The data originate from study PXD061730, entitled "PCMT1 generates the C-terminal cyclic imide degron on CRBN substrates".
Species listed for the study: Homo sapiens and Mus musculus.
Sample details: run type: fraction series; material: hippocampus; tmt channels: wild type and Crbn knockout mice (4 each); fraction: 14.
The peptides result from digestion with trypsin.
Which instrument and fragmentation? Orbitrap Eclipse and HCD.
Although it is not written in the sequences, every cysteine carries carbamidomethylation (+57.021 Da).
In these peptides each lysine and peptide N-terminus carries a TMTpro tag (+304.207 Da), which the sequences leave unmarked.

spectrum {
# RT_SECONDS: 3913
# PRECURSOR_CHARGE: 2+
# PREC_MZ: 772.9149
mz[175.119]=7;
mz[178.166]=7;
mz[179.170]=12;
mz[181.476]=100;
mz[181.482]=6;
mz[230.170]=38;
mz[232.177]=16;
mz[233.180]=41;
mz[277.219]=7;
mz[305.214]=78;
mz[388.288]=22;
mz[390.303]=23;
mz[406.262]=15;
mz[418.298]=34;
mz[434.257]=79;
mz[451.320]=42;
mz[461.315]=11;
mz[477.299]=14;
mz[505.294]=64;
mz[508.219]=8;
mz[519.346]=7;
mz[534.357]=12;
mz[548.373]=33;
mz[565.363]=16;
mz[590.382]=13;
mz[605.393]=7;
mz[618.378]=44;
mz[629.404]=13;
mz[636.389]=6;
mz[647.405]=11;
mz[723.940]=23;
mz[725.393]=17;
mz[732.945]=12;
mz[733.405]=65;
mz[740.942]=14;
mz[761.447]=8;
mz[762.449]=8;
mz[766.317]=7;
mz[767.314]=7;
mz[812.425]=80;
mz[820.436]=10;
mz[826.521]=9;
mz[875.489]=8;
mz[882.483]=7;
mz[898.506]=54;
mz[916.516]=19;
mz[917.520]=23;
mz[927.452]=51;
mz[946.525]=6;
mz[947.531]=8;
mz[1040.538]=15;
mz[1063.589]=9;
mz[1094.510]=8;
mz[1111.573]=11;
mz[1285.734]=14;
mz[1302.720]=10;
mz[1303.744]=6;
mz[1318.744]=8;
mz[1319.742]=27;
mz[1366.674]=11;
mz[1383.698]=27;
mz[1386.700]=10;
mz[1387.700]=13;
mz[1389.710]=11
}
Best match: EALN[Deamidated]SCNK (0.99)
Chemical formula: C52[13C]14H111N13[15N]4O22S
Error: -0.6 ppm
Bonds covered: 7 of 7
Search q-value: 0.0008
Measured neutral mass: 1543.815 Da
Stretches of unproven order: none
Peak assignments: {"451.320": "y1", "565.363": "y2", "725.393": "y3", "812.425": "y4", "927.452": "y5", "1040.538": "y6", "1111.573": "y7", "434.257": "b1", "505.294": "b2", "618.378": "b3", "733.405": "b4", "820.436": "b5", "1094.510": "b7", "406.262": "a1", "477.299": "a2", "590.382": "a3", "305.214": "tag ion"}